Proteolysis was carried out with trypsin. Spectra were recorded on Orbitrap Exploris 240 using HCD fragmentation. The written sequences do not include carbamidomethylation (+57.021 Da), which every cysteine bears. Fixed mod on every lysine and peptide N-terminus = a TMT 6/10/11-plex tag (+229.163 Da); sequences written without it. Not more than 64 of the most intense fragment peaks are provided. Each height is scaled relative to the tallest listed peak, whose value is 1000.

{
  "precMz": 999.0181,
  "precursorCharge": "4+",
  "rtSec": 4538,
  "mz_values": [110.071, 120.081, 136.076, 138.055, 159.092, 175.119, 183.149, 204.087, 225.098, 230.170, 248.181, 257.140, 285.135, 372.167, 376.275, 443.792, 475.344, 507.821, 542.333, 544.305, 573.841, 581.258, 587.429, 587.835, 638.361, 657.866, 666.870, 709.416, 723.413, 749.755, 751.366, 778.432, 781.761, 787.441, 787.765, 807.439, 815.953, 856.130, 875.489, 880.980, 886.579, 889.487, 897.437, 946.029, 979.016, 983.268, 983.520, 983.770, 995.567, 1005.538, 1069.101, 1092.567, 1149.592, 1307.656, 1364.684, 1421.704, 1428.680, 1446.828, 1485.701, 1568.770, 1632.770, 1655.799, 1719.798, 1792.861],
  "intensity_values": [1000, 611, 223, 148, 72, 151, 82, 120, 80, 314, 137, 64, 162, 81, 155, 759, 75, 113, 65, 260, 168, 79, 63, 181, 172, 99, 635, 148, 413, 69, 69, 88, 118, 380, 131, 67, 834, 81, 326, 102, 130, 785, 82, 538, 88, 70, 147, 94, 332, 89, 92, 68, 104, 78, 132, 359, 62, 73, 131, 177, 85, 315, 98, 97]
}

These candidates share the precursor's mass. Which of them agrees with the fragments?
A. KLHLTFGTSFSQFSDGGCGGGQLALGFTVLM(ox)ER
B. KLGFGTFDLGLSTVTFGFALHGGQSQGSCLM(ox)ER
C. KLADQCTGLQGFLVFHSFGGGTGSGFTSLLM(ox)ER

KLADQCTGLQGFLVFHSFGGGTGSGFTSLLM(ox)ER, candidate C.

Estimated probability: 0.99
Annotated peaks:
y1	175.119
y14	1428.680
y15	1485.701
y16	1632.770
y17	1719.798
b1	587.429
b4	886.579
b4 2+	443.792
b5 2+	507.821
b6 2+	587.835
b7 2+	638.361
b8 2+	666.870
b9 2+	723.413
b10 2+	787.441
b11 2+	815.953
b12 2+	889.487
b13 2+	946.029
b14 2+	995.567
b15 2+	1069.101
b17 3+	787.765
y9-CH4SO	1005.538
y10-CH4SO	1092.567
y11-CH4SO	1149.592
y13-CH4SO	1307.656
y14-CH4SO	1364.684
y15-CH4SO	1421.704
y16-CH4SO	1568.770
y17-CH4SO	1655.799
y18-CH4SO	1792.861
b8-H2O 2+	657.866
b10-H2O 2+	778.432
b11-NH3 2+	807.439
b12-NH3 2+	880.980
internal-HS	225.098
internal-FH-CO	257.140
internal-FH	285.135
internal-FHS	372.167
imm H	110.071
imm F	120.081
cleaved tag	230.170